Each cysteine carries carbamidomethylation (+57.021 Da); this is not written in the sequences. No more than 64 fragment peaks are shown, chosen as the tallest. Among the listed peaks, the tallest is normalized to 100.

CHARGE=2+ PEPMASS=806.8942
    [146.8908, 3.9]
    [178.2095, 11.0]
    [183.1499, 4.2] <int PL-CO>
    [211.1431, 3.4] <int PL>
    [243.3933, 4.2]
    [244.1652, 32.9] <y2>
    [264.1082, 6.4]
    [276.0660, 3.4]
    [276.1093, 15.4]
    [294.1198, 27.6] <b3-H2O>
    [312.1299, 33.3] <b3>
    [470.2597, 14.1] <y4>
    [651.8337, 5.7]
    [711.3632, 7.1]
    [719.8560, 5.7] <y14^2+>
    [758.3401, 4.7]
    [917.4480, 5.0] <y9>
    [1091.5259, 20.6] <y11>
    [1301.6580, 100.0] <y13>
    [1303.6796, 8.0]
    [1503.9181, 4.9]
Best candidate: SSHPLSSSATSTPEPK
Posterior probability: 0.90
PTMs: none | Monoisotopic mass: 1611.7740 Da | Precursor mass error: -0.1 ppm | Share of listed intensity explained: 77% | Bond coverage: 6 of 15 | Source protein: C-type lectin domain-containing protein 180-like isoform X1 (LOC113494897, A0A7E5VLP3) | Location: 247-262 | Organism: Trichoplusia ni | Stretches of unproven order: P4-L5, S8-T12, P13-E14, P15-K16

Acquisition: Species listed for the study: Spodoptera frugiperda and Trichoplusia ni. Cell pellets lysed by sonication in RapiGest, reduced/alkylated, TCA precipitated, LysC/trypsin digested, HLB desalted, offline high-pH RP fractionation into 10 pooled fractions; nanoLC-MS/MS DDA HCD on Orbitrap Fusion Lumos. The digesting enzyme was trypsin. Fragment peaks have been charge-reduced to 1+ wherever their charge could be determined.